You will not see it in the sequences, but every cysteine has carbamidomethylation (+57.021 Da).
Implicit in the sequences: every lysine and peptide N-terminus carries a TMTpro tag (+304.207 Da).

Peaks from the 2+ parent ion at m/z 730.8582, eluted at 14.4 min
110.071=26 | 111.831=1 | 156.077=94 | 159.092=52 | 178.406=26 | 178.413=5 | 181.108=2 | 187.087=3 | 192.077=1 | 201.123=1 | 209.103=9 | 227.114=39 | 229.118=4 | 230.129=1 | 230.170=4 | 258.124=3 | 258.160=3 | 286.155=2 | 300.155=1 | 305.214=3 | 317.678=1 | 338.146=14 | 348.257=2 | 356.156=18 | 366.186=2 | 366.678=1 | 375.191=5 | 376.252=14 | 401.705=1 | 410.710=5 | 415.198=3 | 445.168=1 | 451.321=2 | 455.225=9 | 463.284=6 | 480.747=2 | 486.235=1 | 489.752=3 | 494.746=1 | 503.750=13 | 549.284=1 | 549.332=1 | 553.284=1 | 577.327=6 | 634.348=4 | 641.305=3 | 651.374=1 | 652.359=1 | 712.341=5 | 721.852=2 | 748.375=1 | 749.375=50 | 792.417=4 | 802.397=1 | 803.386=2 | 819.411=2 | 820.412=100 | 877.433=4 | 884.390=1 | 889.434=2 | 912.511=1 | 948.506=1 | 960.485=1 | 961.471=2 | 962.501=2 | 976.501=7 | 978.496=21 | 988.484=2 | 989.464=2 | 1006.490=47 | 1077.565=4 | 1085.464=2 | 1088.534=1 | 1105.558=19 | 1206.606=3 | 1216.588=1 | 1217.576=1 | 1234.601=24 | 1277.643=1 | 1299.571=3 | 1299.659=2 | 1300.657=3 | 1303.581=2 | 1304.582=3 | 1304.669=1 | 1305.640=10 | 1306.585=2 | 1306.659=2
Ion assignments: H immonium = 110.071, y1 = 156.077, W immonium = 159.092, VE-28 internal = 201.123, y2-18 = 209.103, y2 = 227.114, VE internal = 229.118, AW-28 internal = 230.129, AW internal = 258.124, WV-28 internal = 258.160, WV internal = 286.155, VEA internal = 300.155, tag ion = 305.214, y3-18 = 338.146, a1 = 348.257, y3 = 356.156, b1 = 376.252, WVE internal = 415.198, y4 = 455.225, b2 = 463.284, AWVE internal = 486.235, a3 = 549.332, b3 = 577.327, b4 = 634.348, y5 = 641.305, y6 = 712.341, precursor-18^2 = 721.852, b5 = 749.375, a6 = 792.417, b6-18 = 802.397, b6-17 = 803.386, b6 = 820.412, y8 = 884.390, a7 = 978.496, b7-18 = 988.484, b7-17 = 989.464, b7 = 1006.490, a8 = 1077.565, y10 = 1085.464, b8-17 = 1088.534, b8 = 1105.558, a9 = 1206.606, b9-18 = 1216.588, b9-17 = 1217.576, b9 = 1234.601, a10 = 1277.643, b10 = 1305.640
Interpretation: ASNGDAWVEAH
How sure: confident
Alternative assignments: none close
Calculated monoisotopic mass: 1459.7016 Da; Organism: Homo sapiens; Termini: one end was not made by the enzyme; Stretches of unproven order: none

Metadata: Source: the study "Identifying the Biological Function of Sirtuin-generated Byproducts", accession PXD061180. The analysed material came from Homo sapiens. Conditions of this sample: strain: HCT116; material: cell lysate; extract: soluble fraction after 48-58 °C heat gradient; multiplexed treatments: water control, O-acetyl-ADP-ribose, ADP-ribose, nicotinamide, NAD, AMP (1 mM each). The digesting enzyme was trypsin. The measurements used Orbitrap Fusion Lumos as the mass spectrometer and HCD for fragmentation.